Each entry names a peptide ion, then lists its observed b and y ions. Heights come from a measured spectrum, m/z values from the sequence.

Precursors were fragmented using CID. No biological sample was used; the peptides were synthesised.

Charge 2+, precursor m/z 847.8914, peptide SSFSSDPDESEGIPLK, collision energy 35
1. (260.197 7) y2
2. (322.140 17) b3
3. (357.250 780) y3
4. (409.172 59) b4
5. (470.334 34) y4
6. (496.204 13) b5
7. (527.355 74) y5
8. (542.780 7) y10²⁺
9. (600.293 4) y11²⁺
10. (611.231 259) b6
11. (643.809 7) y12²⁺
12. (656.398 48) y6
13. (687.325 54) y13²⁺
14. (708.284 7) b7
15. (743.430 115) y7
16. (760.859 288) y14²⁺
17. (804.375 8) y15²⁺
18. (823.310 16) b8
19. (872.472 34) y8
20. (952.353 75) b9
21. (987.499 23) y9
22. (1039.385 33) b10
23. (1084.552 941) y10
24. (1168.428 61) b11
25. (1199.579 264) y11
26. (1225.449 29) b12
27. (1286.611 141) y12
28. (1338.533 999) b13
29. (1373.643 101) y13
30. (1435.586 5) b14
31. (1520.712 3) y14
32. (1548.670 59) b15

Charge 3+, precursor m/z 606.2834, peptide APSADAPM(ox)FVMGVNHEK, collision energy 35
1. (207.111 8) y3²⁺
2. (256.129 33) b3
3. (264.132 5) y4²⁺
4. (276.155 19) y2
5. (327.166 22) b4
6. (342.177 36) y6²⁺
7. (407.697 56) y7²⁺
8. (413.214 28) y3
9. (442.193 45) b5
10. (457.232 45) y8²⁺
11. (513.230 72) b6
12. (527.257 77) y4
13. (530.766 74) y9²⁺
14. (610.283 7) b7
15. (626.326 51) y5
16. (652.810 164) y11²⁺
17. (683.347 245) y6
18. (688.328 157) y12²⁺
19. (745.842 458) y13²⁺
20. (757.319 208) b8
21. (771.347 77) b15²⁺
22. (781.361 204) y14²⁺
23. (814.388 295) y7
24. (824.877 999) y15²⁺
25. (835.869 82) b16²⁺
26. (873.403 54) y16²⁺
27. (904.387 93) b9
28. (913.456 40) y8
29. (1003.455 41) b10
30. (1060.524 23) y9
31. (1134.496 4) b11
32. (1191.517 7) b12
33. (1207.560 1) y10
34. (1304.613 6) y11

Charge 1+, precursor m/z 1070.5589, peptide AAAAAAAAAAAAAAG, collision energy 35
1. (356.193 1) b5
2. (427.230 3) b6
3. (431.225 1) y6
4. (498.267 5) b7
5. (502.262 1) y7
6. (569.304 13) b8
7. (573.299 1) y8
8. (640.341 28) b9
9. (644.336 1) y9
10. (711.378 65) b10
11. (715.373 2) y10
12. (782.416 148) b11
13. (786.410 1) y11
14. (853.453 289) b12
15. (857.448 1) y12
16. (924.490 546) b13
17. (928.485 1) y13
18. (995.527 999) b14
19. (999.522 1) y14

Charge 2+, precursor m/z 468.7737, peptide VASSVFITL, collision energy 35
1. (132.102 2) y1
2. (171.113 23) b2
3. (233.150 470) y2
4. (258.145 5) b3
5. (345.177 35) b4
6. (346.234 381) y3
7. (444.245 684) b5
8. (493.302 999) y4
9. (591.314 470) b6
10. (592.370 167) y5
11. (679.403 32) y6
12. (704.398 439) b7
13. (766.435 26) y7
14. (805.445 371) b8
15. (837.472 4) y8

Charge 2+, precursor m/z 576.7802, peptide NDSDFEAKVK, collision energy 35
1. (230.077 251) b2
2. (246.181 133) y2
3. (317.109 47) b3
4. (361.216 59) y6²⁺
5. (374.276 85) y3
6. (432.136 158) b4
7. (445.313 277) y4
8. (454.193 5) b8²⁺
9. (462.245 999) y8²⁺
10. (503.727 13) b9²⁺
11. (519.759 433) y9²⁺
12. (579.205 2) b5
13. (708.247 102) b6
14. (721.424 525) y6
15. (779.284 74) b7
16. (836.451 371) y7
17. (907.379 66) b8
18. (923.483 730) y8
19. (1006.448 283) b9
20. (1038.510 49) y9

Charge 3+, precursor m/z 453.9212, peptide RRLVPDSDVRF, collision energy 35
1. (157.108 6) b2²⁺
2. (166.086 15) y1
3. (211.132 1) y3²⁺
4. (213.650 11) b3²⁺
5. (263.185 24) b4²⁺
6. (268.645 1) y4²⁺
7. (311.711 8) b5²⁺
8. (312.161 8) y5²⁺
9. (313.210 7) b2
10. (322.187 4) y2
11. (369.224 469) b6²⁺
12. (412.741 16) b7²⁺
13. (418.201 43) y7²⁺
14. (421.256 656) y3
15. (426.294 3) b3
16. (470.254 999) b8²⁺
17. (519.788 11) b9²⁺
18. (525.362 7) b4
19. (536.283 8) y4
20. (597.839 30) b10²⁺
21. (602.328 2) y10²⁺
22. (622.415 5) b5
23. (623.315 91) y5
24. (737.442 1) b6
25. (738.342 8) y6
26. (824.474 1) b7
27. (835.394 20) y7
28. (934.463 4) y8
29. (939.501 1) b8
30. (1047.547 2) y9